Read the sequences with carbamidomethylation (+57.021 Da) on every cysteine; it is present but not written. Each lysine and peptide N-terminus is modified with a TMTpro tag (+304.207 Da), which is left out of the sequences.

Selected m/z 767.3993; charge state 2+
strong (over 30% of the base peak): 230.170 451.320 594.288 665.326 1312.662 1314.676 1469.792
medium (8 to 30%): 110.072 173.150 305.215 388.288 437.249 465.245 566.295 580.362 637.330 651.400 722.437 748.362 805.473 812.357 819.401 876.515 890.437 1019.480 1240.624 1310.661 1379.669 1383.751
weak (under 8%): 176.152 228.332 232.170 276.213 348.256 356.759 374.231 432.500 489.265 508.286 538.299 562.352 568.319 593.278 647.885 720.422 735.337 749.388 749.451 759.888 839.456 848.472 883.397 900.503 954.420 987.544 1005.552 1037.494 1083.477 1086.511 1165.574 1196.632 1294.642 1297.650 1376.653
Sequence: CEAM[Oxidation]AAEK - 99%
Chemical formula: C51[13C]14H110N12[15N]4O21S2 | Calculated monoisotopic mass: 1532.7824 Da | Error: +1.1 ppm | Matched intensity: 50% | Bond coverage: 7 of 7 | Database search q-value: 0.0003 | Protein match: Vesicle transport protein USE1 (USE1, Q9NZ43) | Organism: Homo sapiens | Order not fixed by the main ion series: none
Ions assigned: 305.215 [intact tag] | 437.249 [a1] | 451.320 [y1] | 465.245 [b1] | 562.352 [y2-H2O] | 566.295 [a2] | 580.362 [y2] | 594.288 [b2] | 637.330 [a3] | 651.400 [y3] | 665.326 [b3] | 722.437 [y4] | 748.362 [b4-CH4SO] | 805.473 [y5-CH4SO] | 812.357 [b4] | 819.401 [b5-CH4SO] | 876.515 [y6-CH4SO] | 883.397 [b5] | 890.437 [b6-CH4SO] | 1005.552 [y7-CH4SO] | 1019.480 [b7-CH4SO] | 1083.477 [b7]

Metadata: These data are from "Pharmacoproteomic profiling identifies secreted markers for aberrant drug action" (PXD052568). The sample derives from Homo sapiens. Conditions of this sample: strain: HepaRG. Proteolytic enzyme: trypsin.